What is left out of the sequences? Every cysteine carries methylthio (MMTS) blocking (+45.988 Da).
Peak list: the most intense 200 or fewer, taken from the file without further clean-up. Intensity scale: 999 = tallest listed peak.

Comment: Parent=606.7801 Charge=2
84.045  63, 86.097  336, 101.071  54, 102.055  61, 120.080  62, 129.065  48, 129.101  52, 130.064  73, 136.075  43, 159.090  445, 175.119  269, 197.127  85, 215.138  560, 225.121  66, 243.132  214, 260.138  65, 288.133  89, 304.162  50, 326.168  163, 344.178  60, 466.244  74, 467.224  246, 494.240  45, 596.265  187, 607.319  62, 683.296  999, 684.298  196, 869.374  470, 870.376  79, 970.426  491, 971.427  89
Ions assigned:
| m/z | ion |
|---|---|
| 175.119 | y(1) |
| 304.162 | y(2) |
| 467.224 | y(3) |
| 596.265 | y(4) |
| 683.296 | y(5) |
| 869.374 | y(6) |
| 970.426 | y(7) |
| 243.132 | b(2) |
| 344.178 | b(3) |
| 225.121 | b(2)-H2O |
| 326.168 | b(3)-H2O |
| 102.055 | a(1) |
| 215.138 | a(2) |
| 260.138 | internal-TW-CO |
| 288.133 | internal-TW |
| 84.045 | imm. E-H2O |
| 86.097 | imm. L/I |
| 136.075 | imm. Y |
| 159.090 | imm. W |
| 684.298 | y(5) isotope |
| 870.376 | y(6) isotope |
| 971.427 | y(7) isotope |
Peptide call: ELTWSEYER
How sure: very strong, 99%
Modifications: none; Formula: C54H77N13O19; Share of listed intensity explained: 90%; Bond coverage: 7 of 8; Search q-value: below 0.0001; From protein: Phospholipid-transporting ATPase DNF2 (DNF2, Q12675); Protein positions: 960-968; Observed mass: 1211.546 Da; Order not shown by the fragments: E1-L2

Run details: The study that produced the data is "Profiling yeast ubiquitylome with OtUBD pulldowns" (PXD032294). Species of origin: Saccharomyces cerevisiae. Cleavage enzyme: trypsin. What were the spectra measured on? Q Exactive.